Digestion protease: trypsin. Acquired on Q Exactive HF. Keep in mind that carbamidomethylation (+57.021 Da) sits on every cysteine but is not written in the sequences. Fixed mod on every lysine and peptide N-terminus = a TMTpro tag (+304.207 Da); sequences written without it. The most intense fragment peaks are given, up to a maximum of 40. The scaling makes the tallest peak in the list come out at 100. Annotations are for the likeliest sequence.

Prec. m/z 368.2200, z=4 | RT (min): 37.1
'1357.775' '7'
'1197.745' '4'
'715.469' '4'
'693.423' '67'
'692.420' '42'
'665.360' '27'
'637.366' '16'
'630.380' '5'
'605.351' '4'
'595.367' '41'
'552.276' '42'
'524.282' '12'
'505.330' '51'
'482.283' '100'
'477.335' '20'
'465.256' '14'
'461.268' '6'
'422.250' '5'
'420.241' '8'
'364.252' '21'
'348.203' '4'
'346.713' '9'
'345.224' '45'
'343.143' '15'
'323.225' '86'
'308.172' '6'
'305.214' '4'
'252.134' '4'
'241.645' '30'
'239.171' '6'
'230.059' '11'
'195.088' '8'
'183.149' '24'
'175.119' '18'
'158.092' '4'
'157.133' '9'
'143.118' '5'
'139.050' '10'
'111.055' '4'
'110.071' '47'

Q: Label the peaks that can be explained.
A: 110.071 imm. H, 158.092 y1-17, 175.119 y1, 195.088 int HG, 241.645 y4^2, 305.214 whole tag, 308.172 int IHG, 345.224 y3, 346.713 y6^2, 348.203 int PIH, 465.256 y4-17, 482.283 y4, 595.367 y5, 637.366 a3, 665.360 b3, 692.420 y6

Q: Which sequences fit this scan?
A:
- LCSIPIHGIR, probability 98%

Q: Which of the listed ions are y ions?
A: y1, y3, y4, y5 and y6.

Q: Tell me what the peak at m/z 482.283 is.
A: The peak at m/z 482.283 belongs to y4, i.e. the last 4 residues (HGIR), charge 1+.

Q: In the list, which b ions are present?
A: b3.

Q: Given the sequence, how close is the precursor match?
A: The m/z calculates to 368.2200, so the error is 0.0 ppm.